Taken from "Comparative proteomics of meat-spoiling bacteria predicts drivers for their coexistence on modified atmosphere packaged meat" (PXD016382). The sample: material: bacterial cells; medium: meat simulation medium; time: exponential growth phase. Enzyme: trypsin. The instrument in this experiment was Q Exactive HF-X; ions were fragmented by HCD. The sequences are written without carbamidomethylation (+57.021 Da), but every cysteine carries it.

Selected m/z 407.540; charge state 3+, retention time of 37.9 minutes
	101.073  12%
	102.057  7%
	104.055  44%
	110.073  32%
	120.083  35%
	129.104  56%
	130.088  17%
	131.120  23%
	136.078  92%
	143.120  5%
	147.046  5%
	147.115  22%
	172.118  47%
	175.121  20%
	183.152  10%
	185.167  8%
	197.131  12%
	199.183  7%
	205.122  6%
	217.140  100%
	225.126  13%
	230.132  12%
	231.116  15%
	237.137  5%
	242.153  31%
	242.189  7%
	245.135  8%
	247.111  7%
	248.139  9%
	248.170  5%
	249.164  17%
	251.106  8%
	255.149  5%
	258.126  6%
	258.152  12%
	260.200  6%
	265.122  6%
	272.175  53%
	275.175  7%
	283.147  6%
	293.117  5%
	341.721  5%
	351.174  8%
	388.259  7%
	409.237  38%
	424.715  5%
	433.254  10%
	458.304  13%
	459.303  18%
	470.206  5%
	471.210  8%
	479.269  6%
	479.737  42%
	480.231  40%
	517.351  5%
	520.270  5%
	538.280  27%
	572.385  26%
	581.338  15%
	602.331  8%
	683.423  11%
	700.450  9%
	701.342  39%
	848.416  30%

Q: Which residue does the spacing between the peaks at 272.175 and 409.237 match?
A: The observed gap, 137.062, agrees with the residue mass of histidine (H), 137.059.

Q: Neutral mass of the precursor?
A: 1219.598 Da, found by subtracting 1.00728 from the m/z and multiplying the difference by 3.

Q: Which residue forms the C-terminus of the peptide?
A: Residue: arginine (R).

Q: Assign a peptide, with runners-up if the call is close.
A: MIQFYEHPR (99%)

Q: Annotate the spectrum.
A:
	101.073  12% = imm Q
	102.057  7% = imm E
	104.055  44% = imm M
	110.073  32% = imm H
	120.083  35% = imm F
	129.104  56% = unassigned
	130.088  17% = unassigned
	131.120  23% = unassigned
	136.078  92% = imm Y
	143.120  5% = unassigned
	147.046  5% = unassigned
	147.115  22% = unassigned
	172.118  47% = unassigned
	175.121  20% = y1
	183.152  10% = unassigned
	185.167  8% = unassigned
	197.131  12% = unassigned
	199.183  7% = unassigned
	205.122  6% = y3²⁺
	217.140  100% = a2
	225.126  13% = unassigned
	230.132  12% = unassigned
	231.116  15% = unassigned
	237.137  5% = unassigned
	242.153  31% = int IQ
	242.189  7% = unassigned
	245.135  8% = b2
	247.111  7% = unassigned
	248.139  9% = unassigned
	248.170  5% = unassigned
	249.164  17% = unassigned
	251.106  8% = unassigned
	255.149  5% = y2-NH3
	258.126  6% = unassigned
	258.152  12% = unassigned
	260.200  6% = unassigned
	265.122  6% = int YE-CO
	272.175  53% = y2
	275.175  7% = unassigned
	283.147  6% = unassigned
	293.117  5% = int YE
	341.721  5% = unassigned
	351.174  8% = y5²⁺
	388.259  7% = unassigned
	409.237  38% = y3
	424.715  5% = y6²⁺
	433.254  10% = unassigned
	458.304  13% = unassigned
	459.303  18% = unassigned
	470.206  5% = unassigned
	471.210  8% = unassigned
	479.269  6% = unassigned
	479.737  42% = y7-H2O²⁺
	480.231  40% = y7-NH3²⁺
	517.351  5% = unassigned
	520.270  5% = y4-H2O
	538.280  27% = y4
	572.385  26% = unassigned
	581.338  15% = unassigned
	602.331  8% = unassigned
	683.423  11% = unassigned
	700.450  9% = unassigned
	701.342  39% = y5
	848.416  30% = y6

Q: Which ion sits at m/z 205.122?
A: Ion y3²⁺ is the peak at m/z 205.122: the last 3 residues (HPR), charge 2+.

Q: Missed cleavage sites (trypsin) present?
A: None.